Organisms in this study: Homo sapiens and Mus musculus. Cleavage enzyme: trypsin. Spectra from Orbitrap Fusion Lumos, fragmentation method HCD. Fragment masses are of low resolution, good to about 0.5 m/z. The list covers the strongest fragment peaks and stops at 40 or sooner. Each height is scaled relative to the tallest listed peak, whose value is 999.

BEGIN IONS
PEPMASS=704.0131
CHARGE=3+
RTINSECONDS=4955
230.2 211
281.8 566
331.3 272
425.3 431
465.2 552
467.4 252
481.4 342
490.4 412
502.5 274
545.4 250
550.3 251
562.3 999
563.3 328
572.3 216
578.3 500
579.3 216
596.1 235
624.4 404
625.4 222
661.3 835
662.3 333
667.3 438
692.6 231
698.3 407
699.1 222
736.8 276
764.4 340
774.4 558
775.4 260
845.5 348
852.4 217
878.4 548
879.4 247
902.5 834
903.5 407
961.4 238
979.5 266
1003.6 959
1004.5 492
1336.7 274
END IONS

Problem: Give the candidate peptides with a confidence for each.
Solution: C[Nethylmaleimide]VHIWNTQTGALVHSYR - secure

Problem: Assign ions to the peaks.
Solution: 281.8 y4++ | 331.3 y5++ | 425.3 y3+ | 465.2 b3+ | 490.4 b7++ | 502.5 y9++ | 545.4 b8-H2O++ | 550.3 a4+ | 562.3 y4+ | 563.3 y4+ 13C | 578.3 b4+ | 579.3 b4+ 13C | 596.1 b9-H2O++ | 624.4 b10-H2O++ | 661.3 y5+ | 662.3 y5+ 13C | 698.3 precursor-H2O+++ | 764.4 b5+ | 774.4 y6+ | 775.4 y6+ 13C | 845.5 y7+ | 878.4 b6+ | 879.4 b6+ 13C | 902.5 y8+ | 903.5 y8+ 13C | 961.4 b7-H2O+ | 979.5 b7+ | 1003.6 y9+ | 1004.5 y9+ 13C | 1336.7 b11+

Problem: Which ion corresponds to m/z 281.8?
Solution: m/z 281.8 corresponds to y4++, i.e. the last 4 residues (HSYR), charge 2+.

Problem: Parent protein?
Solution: F-box-like/WD repeat-containing protein TBL1XR1 (TBL1XR1, Q9BZK7, Homo sapiens), residues 465 to 481; the same sequence is also encoded elsewhere (other genes: 1).

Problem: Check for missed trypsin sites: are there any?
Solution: Missed sites: 0.

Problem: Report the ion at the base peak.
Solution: What appears at m/z 562.3 is y4+, namely the last 4 residues (HSYR), charge 1+.